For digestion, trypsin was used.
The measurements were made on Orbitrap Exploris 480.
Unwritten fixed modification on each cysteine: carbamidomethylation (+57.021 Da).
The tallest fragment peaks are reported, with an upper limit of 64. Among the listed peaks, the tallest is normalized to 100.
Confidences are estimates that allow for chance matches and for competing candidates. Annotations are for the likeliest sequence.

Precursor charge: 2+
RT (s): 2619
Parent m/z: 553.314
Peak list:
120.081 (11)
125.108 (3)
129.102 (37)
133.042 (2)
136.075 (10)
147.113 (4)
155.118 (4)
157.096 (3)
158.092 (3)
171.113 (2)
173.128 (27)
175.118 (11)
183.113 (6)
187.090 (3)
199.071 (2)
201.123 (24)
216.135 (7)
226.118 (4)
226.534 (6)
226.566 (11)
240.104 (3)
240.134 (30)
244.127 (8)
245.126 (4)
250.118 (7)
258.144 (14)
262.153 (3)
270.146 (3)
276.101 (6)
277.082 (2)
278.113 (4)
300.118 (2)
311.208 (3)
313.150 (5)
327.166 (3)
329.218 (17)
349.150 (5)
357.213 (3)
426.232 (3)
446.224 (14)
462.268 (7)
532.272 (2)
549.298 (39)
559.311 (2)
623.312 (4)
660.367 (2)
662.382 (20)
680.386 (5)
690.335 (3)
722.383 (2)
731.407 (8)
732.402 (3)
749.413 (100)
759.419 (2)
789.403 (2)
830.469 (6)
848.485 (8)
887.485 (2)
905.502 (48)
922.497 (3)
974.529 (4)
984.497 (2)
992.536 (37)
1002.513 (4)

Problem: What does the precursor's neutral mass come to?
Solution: That works out to 1104.613 Da: (m/z − 1.00728) × 2.

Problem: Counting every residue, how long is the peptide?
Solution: A total of 11 residues.

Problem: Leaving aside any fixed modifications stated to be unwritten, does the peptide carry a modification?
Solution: None.

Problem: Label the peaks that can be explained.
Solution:
129.102,internal GV-CO
157.096,internal GV
158.092,y1-NH3
173.128,a2
175.118,y1
183.113,b2-H2O
201.123,b2
226.118,internal SGV-H2O
240.134,b3-H2O
244.127,internal SGV
245.126,y2-NH3
258.144,b3
262.153,y2
329.218,a4
357.213,b4
426.232,b5-H2O
462.268,y4
532.272,y5-NH3
549.298,y5
662.382,y6
731.407,y7-H2O
749.413,y7
830.469,y8-H2O
848.485,y8
887.485,y9-H2O
905.502,y9
974.529,y10-H2O
992.536,y10

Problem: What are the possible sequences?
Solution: LSGVSISTVSR (99%)

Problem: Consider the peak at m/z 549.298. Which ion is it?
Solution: The ion y5 accounts for m/z 549.298: the last 5 residues (STVSR), charge 1+.

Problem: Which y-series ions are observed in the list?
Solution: y1, y2, y4, y5, y6, y7, y8, y9 and y10.

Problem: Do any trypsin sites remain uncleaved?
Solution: The peptide contains none.

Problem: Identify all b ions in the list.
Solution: b2, b3 and b4.